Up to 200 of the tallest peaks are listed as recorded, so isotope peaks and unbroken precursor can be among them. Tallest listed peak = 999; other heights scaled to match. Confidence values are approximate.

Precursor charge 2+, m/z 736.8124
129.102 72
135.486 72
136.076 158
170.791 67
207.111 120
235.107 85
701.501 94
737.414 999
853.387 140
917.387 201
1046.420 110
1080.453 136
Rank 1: FSGTYTC[Carbamidomethyl]M[Oxidation]NTFK
Est. probability: 90%
Modifications: carbamidomethylation on C7 and oxidation on M8; Error: -0.6 ppm; Share of listed intensity explained: 40%; Taxon: Homo sapiens; Observed mass: 1471.610 Da; Order not fixed by the main ion series: F1-S2, G3-T4, T6-K12
Peak identities: y1-H2O 129.102, imm Y 136.076, a2 207.111, b2 235.107, y7-CH4SO 853.387, y7 917.387, y8 1080.453

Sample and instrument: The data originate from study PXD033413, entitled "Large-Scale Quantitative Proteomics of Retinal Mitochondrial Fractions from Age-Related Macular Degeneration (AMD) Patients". The sample material stems from Homo sapiens. Sample conditions: material: retinal pigment epithelium, organelle-enriched fraction; clinical group: early AMD (Minnesota Grading System stage 2). Peptides were produced with trypsin as the protease. The instrument in this experiment was Orbitrap Fusion Lumos.